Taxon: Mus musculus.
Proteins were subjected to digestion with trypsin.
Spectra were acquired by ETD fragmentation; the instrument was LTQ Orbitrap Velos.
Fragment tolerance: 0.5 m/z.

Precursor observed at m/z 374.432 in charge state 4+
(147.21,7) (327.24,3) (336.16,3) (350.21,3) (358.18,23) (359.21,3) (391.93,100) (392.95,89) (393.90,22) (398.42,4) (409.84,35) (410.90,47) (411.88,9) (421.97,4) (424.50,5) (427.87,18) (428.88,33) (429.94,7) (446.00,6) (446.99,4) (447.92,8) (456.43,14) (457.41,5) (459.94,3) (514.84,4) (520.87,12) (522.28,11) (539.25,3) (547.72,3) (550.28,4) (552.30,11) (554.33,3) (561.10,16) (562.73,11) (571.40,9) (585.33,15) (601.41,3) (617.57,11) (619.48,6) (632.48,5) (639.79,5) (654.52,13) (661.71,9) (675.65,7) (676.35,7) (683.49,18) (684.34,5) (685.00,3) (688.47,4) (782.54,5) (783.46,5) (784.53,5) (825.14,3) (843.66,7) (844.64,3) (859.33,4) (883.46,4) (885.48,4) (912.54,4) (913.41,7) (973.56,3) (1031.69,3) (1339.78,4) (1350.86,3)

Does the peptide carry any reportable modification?
No, there is none to report.

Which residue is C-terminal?
Lysine [K].

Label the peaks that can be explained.
z(5) at 585.33; c(6) at 654.52; c(7) at 782.54; c(7)^2 at 391.93; c(9)^2 at 520.87; z(4) or c(8)^2 at 456.43; c(12)^2 or y(12)^2 at 683.49

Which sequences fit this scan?
ESHPADKEEVPEK (0.99)

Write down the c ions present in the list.
c6, c7 and c9.

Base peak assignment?
The peak at m/z 391.93 is c(7)^2: the first 7 residues (ESHPADK), charge 2+.